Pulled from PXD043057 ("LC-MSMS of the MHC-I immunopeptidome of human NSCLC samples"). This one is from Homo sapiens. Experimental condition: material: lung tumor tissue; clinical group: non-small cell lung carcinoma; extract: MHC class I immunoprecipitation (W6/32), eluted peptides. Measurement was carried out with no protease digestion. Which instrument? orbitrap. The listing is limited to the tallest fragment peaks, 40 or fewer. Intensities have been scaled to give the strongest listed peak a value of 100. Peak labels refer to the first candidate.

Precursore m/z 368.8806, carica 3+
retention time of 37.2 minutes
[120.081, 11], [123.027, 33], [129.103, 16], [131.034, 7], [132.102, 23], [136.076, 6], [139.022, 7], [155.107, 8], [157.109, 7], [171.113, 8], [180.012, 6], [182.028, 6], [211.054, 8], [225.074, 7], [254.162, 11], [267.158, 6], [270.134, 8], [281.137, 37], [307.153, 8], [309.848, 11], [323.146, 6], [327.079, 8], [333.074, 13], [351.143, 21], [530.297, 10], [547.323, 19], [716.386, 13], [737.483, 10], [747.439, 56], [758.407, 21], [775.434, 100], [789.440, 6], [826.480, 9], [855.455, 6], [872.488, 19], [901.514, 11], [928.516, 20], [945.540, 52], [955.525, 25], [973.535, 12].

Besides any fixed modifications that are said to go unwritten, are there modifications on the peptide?
No, there is none to report.

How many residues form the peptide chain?
Length: 9 residues.

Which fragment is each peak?
| m/z | ion |
|---|---|
| 775.434 | b6 |
| 747.439 | a6 |
| 945.540 | a8 |
| 955.525 | b8-H2O |
| 132.102 | y1 |
| 758.407 | b6-NH3 |
| 872.488 | b7 |
| 547.323 | b4 |
| 716.386 | internal PHRVEP |
| 973.535 | b8 |
| 254.162 | b2 |
| 530.297 | b4-NH3 |
| 855.455 | b7-NH3 |

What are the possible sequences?
RPHRVEPTL
Certainty: very high, 99%
Competing matches: none found